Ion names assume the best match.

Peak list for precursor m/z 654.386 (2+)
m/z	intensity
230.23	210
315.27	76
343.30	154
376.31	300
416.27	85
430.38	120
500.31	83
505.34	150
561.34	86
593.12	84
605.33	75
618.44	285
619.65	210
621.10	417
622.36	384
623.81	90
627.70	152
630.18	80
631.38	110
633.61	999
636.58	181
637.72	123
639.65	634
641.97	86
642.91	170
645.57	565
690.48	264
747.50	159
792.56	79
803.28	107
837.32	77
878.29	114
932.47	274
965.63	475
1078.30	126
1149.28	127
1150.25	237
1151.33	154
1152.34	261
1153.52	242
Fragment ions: 376.31 = y1 +K[TMT6plex], 505.34 = y2 +E, 618.44 = y3 +I, 747.50 = y4 +E, 965.63 = y6 +SM, 343.30 = b1 +[TMT6plex]-L, 430.38 = b2 +S, 561.34 = b3 +M, 690.48 = b4 +E, 932.47 = b6 +IE, 315.27 = a1, 645.57 = parent-H2O^2
Hits:
  [TMT6plex]-LSMEIEK[TMT6plex] | almost certain, 99%
Elemental formula: C52[13C]8H104N10[15N]2O17S; Theoretical neutral mass: 1306.7572 Da; Intensity explained: 34%; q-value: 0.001; Protein match: Merlin (NF2, P35240); Position in protein: 517-523; Observed mass: 1306.757 Da; Order not fixed by the main ion series: none

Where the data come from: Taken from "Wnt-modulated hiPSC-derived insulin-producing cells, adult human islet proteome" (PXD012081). In terms of species, the sample is from Homo sapiens. Experimental condition: run type: fraction series; material: hiPSC-derived pancreatic endocrine cells and adult pancreatic islets (mixed in TMT pool); extract: basic pH reversed-phase peptide fraction. Enzyme: trypsin. The measurements used Orbitrap Fusion as the mass spectrometer and CID for fragmentation. Low-resolution MS/MS; allow 0.5 m/z on fragment masses.